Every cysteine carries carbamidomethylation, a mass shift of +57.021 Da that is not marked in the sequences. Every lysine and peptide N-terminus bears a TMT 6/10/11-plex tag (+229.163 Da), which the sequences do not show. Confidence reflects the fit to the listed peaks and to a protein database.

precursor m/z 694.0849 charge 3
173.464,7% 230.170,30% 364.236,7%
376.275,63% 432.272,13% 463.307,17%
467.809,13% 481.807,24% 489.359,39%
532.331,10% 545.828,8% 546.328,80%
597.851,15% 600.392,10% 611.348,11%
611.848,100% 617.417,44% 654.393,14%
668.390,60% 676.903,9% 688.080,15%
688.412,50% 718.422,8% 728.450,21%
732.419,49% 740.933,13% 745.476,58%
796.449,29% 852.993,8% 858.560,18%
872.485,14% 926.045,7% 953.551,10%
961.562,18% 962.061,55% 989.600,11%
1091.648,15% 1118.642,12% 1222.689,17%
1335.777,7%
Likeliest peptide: EKFVEMIQQIK
Confidence: 0.99
Modified residues: only the fixed ones
Formula: C87[13C]12H165N18[15N]3O24S
Calculated monoisotopic mass: 2079.2371 Da
Mass error: -2.0 ppm
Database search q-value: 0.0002
Species: Chaetomium thermophilum
Neutral mass: 2079.233 Da
Order taken from the database: E1-F3
Peak labels: 230.170: whole tag | 376.275: y(1) | 432.272: b(3)(2+) | 481.807: b(4)(2+) | 489.359: y(2) | 546.328: b(5)(2+) | 600.392: y(3)-NH3 | 611.848: b(6)(2+) | 617.417: y(3) | 668.390: b(7)(2+) | 688.080: p-H2O(3+) | 688.412: p-NH3(3+) | 728.450: y(4)-NH3 | 732.419: b(8)(2+) | 745.476: y(4) | 796.449: b(9)(2+) | 852.993: b(10)(2+) | 858.560: y(5) | 989.600: y(6) | 1091.648: b(5) | 1118.642: y(7) | 1222.689: b(6) | 1335.777: b(7)

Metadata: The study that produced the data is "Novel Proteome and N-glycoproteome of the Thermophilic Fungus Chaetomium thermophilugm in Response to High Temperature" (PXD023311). Origin (species): Thermochaetoides thermophila. Conditions of this sample: strain: CGMCC 3.17990; material: mycelium; medium: CCM medium; time: 3 days growth; temperature: 30, 50 and 55 °C mixed in one TMT set; fraction: 3. Proteins were proteolysed with trypsin. For these measurements the instrument was Q Exactive Plus and fragmentation was done by HCD.